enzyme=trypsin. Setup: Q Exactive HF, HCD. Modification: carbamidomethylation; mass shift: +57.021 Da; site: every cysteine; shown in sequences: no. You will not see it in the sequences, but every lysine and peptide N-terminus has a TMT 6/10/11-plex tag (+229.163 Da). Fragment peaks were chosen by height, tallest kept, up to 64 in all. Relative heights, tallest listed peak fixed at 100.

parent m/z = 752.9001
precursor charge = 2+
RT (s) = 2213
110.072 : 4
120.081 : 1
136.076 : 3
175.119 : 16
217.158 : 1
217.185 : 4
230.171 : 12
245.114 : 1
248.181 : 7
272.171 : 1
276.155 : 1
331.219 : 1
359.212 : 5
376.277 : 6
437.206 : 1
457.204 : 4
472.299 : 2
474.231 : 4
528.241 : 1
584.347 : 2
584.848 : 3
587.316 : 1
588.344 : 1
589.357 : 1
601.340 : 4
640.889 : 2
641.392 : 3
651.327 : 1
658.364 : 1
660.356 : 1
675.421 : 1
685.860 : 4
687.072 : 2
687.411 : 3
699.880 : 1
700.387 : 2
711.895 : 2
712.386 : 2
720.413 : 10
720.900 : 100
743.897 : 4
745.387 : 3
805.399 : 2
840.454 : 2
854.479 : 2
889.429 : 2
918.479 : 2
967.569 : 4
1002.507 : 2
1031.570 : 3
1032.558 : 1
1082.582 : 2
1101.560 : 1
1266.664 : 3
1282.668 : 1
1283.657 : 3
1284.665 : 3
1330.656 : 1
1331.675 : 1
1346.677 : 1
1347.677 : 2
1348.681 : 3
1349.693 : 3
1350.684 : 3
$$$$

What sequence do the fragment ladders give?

The precursor m/z of 752.9001 at charge 2+ translates to a neutral mass of 1503.786 Da.

y series (read from the C-terminus; start 19.018, water plus a proton):
y1 175.119: +156.101 = R
y 474.231: +299.112 = an unread stretch
y 587.316: +113.085 = L/I
Taking the last y ion from MH+ leaves 917.48 = an unread stretch

Series: b; read from: N-terminus; start: a proton (1.007):
b1 359.212: +358.205 = E with the terminal +229.16
b2 472.299: +113.087 = L/I
b3 601.340: +129.041 = E
b4 658.364: +57.024 = G
b5 805.399: +147.035 = M(+15.99)
b6 918.479: +113.080 = L/I
b7 1031.570: +113.091 = L/I

Reading, N- to C-terminus: ELEGM[Oxidation]LL<gap 299.112>R (unresolved stretches are given as masses). Each L may be isoleucine.

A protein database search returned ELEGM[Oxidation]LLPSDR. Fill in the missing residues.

299.112 = PSD (calculated 299.112)
Total: 1503.781 Da calculated, 1503.786 Da from the precursor.

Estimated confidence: 99%
Matched peaks:
ion	m/z
y1	175.12
whole tag	230.17
a1	331.22
b1	359.21
y4-NH3	457.20
b2	472.30
y4	474.23
y5	587.32
b3	601.34
b4	658.36
parent-CH4SO++	720.90
parent-H2O++	743.90
b5	805.40
y8-CH4SO	840.45
b6-CH4SO	854.48
b6	918.48
b7-CH4SO	967.57
b7	1031.57
y10-CH4SO	1082.58